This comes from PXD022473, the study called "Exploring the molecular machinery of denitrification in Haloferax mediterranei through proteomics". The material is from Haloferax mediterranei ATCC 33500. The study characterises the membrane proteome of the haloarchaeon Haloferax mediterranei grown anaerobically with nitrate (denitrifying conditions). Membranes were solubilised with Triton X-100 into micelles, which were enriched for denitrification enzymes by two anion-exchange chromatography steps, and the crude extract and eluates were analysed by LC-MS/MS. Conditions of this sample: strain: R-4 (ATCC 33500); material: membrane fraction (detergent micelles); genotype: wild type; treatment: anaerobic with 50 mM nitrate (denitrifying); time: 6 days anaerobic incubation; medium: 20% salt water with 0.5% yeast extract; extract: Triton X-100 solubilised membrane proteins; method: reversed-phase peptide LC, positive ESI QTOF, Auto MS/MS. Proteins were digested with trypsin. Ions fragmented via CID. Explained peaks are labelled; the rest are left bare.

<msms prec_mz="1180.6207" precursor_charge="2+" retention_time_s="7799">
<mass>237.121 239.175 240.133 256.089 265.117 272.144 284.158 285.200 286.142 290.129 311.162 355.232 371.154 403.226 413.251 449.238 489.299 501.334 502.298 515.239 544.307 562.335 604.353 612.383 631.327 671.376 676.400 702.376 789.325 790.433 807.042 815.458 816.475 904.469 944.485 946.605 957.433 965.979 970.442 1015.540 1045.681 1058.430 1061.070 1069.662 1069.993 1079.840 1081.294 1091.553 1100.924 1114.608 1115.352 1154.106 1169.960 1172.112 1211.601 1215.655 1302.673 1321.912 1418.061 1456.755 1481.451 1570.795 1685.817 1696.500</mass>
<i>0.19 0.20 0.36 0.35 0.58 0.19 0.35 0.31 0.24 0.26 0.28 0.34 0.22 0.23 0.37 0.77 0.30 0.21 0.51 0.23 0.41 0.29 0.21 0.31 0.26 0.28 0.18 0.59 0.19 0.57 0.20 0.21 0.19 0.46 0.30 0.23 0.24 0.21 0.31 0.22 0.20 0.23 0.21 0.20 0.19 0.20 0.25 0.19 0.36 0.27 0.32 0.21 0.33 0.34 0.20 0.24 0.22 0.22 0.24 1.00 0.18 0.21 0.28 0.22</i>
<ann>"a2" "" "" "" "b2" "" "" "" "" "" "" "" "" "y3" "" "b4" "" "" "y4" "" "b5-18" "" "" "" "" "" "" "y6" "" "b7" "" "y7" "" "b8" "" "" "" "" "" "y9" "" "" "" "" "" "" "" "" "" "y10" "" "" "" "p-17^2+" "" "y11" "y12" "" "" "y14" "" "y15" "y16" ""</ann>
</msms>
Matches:
- TYLALLDNPGSTVAELAEVLDR: 0.99
Modified residues: none
Calculated mass: 2359.2271 Da
Error: -0.1 ppm
Matched intensity: 39%
Bonds covered: 13 of 21
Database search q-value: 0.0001
Observed mass: 2359.227 Da
Residues whose order the peaks leave open: T1-Y2, L3-A4, P9-G10, A14-E15, A17-E18, L20-R22